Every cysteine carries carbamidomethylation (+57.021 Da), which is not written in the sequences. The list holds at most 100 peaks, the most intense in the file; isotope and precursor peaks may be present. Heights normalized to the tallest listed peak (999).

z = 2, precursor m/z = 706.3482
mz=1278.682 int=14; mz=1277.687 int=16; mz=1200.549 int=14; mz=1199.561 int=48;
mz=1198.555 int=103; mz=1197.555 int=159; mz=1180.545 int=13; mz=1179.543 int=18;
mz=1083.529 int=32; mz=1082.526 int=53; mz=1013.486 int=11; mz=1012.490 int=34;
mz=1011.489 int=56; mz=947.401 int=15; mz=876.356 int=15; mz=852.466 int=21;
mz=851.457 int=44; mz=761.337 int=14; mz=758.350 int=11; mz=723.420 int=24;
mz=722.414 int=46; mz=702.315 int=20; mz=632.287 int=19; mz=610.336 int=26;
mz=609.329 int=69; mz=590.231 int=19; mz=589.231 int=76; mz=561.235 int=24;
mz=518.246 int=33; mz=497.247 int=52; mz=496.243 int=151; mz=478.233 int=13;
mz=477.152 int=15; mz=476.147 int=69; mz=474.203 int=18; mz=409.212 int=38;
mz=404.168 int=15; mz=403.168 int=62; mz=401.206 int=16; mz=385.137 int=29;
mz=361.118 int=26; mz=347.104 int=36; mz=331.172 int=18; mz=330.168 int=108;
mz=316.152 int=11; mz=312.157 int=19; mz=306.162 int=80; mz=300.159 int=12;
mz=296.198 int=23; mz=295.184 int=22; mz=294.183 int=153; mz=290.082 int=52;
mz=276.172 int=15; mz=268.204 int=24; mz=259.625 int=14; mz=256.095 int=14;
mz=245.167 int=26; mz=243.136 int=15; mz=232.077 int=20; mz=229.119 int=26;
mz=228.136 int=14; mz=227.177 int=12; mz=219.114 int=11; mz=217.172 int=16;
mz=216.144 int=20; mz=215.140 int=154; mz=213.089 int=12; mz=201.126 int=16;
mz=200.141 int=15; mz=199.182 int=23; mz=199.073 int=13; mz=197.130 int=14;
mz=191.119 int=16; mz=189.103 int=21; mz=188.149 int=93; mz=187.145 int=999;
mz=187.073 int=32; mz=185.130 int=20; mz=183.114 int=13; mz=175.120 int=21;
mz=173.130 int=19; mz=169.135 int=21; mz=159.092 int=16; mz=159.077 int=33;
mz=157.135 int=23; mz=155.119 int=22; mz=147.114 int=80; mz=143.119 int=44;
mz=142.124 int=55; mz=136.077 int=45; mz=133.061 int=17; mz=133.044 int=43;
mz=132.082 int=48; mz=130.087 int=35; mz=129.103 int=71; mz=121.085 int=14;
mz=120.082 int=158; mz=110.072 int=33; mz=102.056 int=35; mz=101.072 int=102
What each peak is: [(147.11, "y1"), (294.18, "y2"), (409.21, "y3"), (496.24, "y4"), (609.33, "y5"), (722.41, "y6"), (851.46, "y7"), (1011.49, "y8"), (1082.53, "y9"), (1197.56, "y10"), (215.14, "b2"), (330.17, "b3"), (401.21, "b4"), (561.24, "b5"), (129.10, "y1-H2O"), (130.09, "y1-NH3"), (276.17, "y2-H2O"), (478.23, "y4-H2O"), (1179.54, "y10-H2O"), (197.13, "b2-H2O"), (312.16, "b3-H2O"), (187.15, "a2"), (159.08, "int(DA-CO)"), (173.13, "int(IS-CO)"), (183.11, "int(IS-H2O)"), (187.07, "int(DA)"), (199.18, "int(LI-CO)"), (201.13, "int(IS)"), (227.18, "int(LI)"), (229.12, "int(ID)"), (232.08, "int(AC)"), (243.14, "int(EL)"), (290.08, "int(CE)"), (300.16, "int(IDA)"), (316.15, "int(ISD)"), (347.10, "int(DAC)"), (361.12, "int(ACE)"), (403.17, "int(CEL)"), (474.20, "int(ACEL)"), (476.15, "int(DACE)"), (102.06, "immonium E"), (120.08, "immonium F"), (133.04, "immonium C(cam)"), (121.09, "immonium F isotope"), (188.15, "a2 isotope"), (216.14, "b2 isotope"), (295.18, "y2 isotope"), (331.17, "b3 isotope"), (404.17, "int(CEL) isotope"), (477.15, "int(DACE) isotope"), (497.25, "y4 isotope"), (610.34, "y5 isotope"), (723.42, "y6 isotope"), (852.47, "y7 isotope"), (1012.49, "y8 isotope"), (1013.49, "y8 2nd isotope"), (1083.53, "y9 isotope"), (1180.55, "y10-H2O isotope"), (1198.56, "y10 isotope"), (1199.56, "y10 2nd isotope")]
First choice: TIDACELISDFK [99%]
Theoretical neutral mass: 1410.6701 Da; Mass error: +8.3 ppm; Share of listed intensity explained: 77%; Cleavages seen: 10 of 11; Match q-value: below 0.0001; Protein match: Multiple drug resistance-associated protein-like transporter 1 (MLT1, Q5A762); Position in protein: 777-788; Protein's organism: Candida albicans; Order not shown by the fragments: T1-I2

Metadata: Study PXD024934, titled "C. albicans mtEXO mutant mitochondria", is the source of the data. Sample from Candida albicans. The study examines how loss of the main mitochondrial RNA-degrading complex (mtEXO) changes the mitochondrial proteome of Candida albicans. Proteins from mitochondria isolated from mutant and control strains were compared by LC-MS/MS. Recorded for this sample: material: isolated mitochondria; extract: FASP trypsin digest. Proteins were cut into peptides with trypsin. The measurements used LTQ Orbitrap Elite as the mass spectrometer and HCD for fragmentation.